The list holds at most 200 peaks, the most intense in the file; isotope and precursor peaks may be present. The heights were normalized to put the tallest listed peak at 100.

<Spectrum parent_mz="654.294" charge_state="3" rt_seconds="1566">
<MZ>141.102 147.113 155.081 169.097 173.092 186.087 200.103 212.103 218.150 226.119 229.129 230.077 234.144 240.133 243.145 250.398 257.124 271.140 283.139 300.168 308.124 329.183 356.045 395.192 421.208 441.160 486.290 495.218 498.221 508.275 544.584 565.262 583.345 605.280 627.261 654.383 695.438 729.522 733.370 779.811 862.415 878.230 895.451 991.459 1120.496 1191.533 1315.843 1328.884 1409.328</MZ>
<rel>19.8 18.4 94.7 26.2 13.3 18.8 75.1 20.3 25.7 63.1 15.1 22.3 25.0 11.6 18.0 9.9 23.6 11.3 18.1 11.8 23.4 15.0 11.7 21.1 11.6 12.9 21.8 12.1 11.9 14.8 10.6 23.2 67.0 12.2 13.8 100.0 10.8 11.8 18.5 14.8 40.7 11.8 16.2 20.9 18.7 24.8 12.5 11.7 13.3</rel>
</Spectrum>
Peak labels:
  200.103 b3
  862.415 y7
  218.150 y2
  1191.533 y10
  257.124 b4
  230.077 int(GGD)
  991.459 y8
  186.087 int(AGG)
  1120.496 y9
  733.370 y6
  147.113 y1
  229.129 a4
  329.183 y3-H2O
  605.280 y5
  271.140 int(AAGA)
Peptide: GAAGAAAGGDAAEEEKEEEAK
Conf.: confident
Modifications: none; Theoretical neutral mass: 1959.8658 Da; Explained intensity: 31%; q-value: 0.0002; Source protein: Large ribosomal subunit protein P2B (RPP2B, P02400); Residues: 77-97; Organism: Saccharomyces cerevisiae; Residues whose order the peaks leave open: G1-A3, A5-A11

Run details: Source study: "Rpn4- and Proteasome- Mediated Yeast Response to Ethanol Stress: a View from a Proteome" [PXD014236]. The sample derives from Saccharomyces cerevisiae. The proteins underwent trypsin digestion. For these measurements the instrument was Q Exactive HF.